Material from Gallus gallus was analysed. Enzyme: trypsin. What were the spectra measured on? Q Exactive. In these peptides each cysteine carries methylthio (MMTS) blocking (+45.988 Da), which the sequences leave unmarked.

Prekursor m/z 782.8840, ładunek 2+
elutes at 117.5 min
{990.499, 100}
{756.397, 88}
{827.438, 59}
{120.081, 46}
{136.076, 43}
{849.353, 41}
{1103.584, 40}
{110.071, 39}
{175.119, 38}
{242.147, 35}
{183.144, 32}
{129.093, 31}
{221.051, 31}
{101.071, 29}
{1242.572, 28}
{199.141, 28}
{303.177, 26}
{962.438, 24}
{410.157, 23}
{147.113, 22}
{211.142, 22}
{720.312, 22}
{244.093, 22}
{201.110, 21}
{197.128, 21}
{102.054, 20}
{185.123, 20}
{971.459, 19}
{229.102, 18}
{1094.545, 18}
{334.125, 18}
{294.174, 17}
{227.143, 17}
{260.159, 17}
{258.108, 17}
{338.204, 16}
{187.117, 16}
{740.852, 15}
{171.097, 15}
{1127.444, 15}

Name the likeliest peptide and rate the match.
{"ACLQLYAPQLDAGR": 0.98}

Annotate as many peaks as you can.
101.071 immonium Q, 136.076 immonium Y, 175.119 y1, 244.093 int. DAG, 303.177 y3, 334.125 b3, 756.397 y7, 827.438 y8, 990.499 y9, 1103.584 y10

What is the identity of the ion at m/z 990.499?
m/z 990.499 corresponds to y9, i.e. the last 9 residues (YAPQLDAGR), charge 1+.

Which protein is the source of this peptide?
Gamma-interferon-inducible lysosomal thiol reductase (IFI30, A0A8V1AG08), residues 316 to 329; number of other genes with the same peptide: 1.